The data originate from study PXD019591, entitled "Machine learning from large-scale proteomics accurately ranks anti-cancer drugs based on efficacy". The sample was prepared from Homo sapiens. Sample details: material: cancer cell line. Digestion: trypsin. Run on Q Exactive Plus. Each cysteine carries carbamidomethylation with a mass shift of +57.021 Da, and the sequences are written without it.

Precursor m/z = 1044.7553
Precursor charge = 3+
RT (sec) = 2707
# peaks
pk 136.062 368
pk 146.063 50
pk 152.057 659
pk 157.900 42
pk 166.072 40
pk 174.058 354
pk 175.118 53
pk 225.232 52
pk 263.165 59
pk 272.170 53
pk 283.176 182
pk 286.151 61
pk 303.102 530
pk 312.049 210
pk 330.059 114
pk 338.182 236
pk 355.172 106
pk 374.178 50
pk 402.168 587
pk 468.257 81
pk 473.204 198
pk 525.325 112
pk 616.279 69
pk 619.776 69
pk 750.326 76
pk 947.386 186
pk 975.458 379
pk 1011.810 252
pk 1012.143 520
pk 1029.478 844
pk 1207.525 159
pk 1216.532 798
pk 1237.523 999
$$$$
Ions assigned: 146.06 -> a1; 174.06 -> b1; 175.12 -> y1; 263.17 -> y4²⁺; 272.17 -> y2; 303.10 -> b2; 374.18 -> a3; 402.17 -> b3; 473.20 -> b4; 525.33 -> y4
Ranked matches: {"(+42.01)-MEVAEPSS(+79.97)PTEEEEEEEEHSAEPRPR": 0.45, "(+42.01)-MEVAEPSSPTEEEEEEEEHS(+79.97)AEPRPR": 0.15, "(+42.01)-MEVAEPS(+79.97)SPTEEEEEEEEHSAEPRPR": 0.15, "(+42.01)-MEVAEPSSPT(+79.97)EEEEEEEEHSAEPRPR": 0.10}
The peaks do not settle the modification site.
Protein match: BRISC and BRCA1-A complex member 1 (BABAM1, Q9NWV8); Location: 1-26; Species: Homo sapiens; Precursor neutral mass: 3131.244 Da